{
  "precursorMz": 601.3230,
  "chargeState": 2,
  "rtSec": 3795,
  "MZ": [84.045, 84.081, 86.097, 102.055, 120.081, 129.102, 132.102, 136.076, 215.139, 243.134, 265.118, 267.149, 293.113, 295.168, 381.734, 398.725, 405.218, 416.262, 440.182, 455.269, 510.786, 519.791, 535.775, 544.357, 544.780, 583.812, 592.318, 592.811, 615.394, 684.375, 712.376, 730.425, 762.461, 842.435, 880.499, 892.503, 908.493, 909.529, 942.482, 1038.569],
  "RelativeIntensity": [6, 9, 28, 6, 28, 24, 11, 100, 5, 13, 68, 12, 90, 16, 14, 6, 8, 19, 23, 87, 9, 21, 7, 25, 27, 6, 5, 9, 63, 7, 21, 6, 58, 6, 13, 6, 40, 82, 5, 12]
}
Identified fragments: {"y(1) +L": 132.10, "y(3) +RQ": 416.26, "y(4) +K": 544.36, "y(5) +A": 615.39, "y(6) +F": 762.46, "y(6)^2": 381.73, "y(7) +F": 909.53, "y(7)^2": 455.27, "y(8) +E": 1038.57, "y(8)^2": 519.79, "b(2) +YE": 293.11, "b(3) +F": 440.18, "b(7)": 942.48, "b(8)^2 +Q": 535.78, "y(2)-17": 243.13, "y(7)-17": 892.50, "y(8)-18^2": 510.79, "a(2)": 265.12, "precursor-18^2": 592.32, "precursor-17^2": 592.81, "immonium E-18": 84.05, "immonium K-17": 84.08, "immonium L/I": 86.10, "immonium E": 102.06, "immonium F": 120.08, "immonium Y": 136.08}
Candidate: YEFFAKRQL (confidence 0.99)
Formula: C58H84N14O14
Calculated monoisotopic mass: 1200.6291 Da
Precursor mass error: +1.9 ppm
Explained intensity: 80%
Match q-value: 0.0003
Neutral mass: 1200.631 Da
Residues whose order the peaks leave open: none

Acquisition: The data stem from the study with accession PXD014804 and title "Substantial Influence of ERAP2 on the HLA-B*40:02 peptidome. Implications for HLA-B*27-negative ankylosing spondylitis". Organism of origin: Homo sapiens. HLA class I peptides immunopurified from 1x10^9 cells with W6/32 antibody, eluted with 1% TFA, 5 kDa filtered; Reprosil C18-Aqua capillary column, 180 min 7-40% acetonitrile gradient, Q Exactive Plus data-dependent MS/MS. Sample details: strain: HMy2.C1R transfected with HLA-B*40:02; material: B lymphoblastoid cells; extract: HLA class I-bound peptides (W6/32 immunoaffinity, acid elution). No enzymatic digestion preceded the measurement of these peptides. Which fragmentation method? HCD.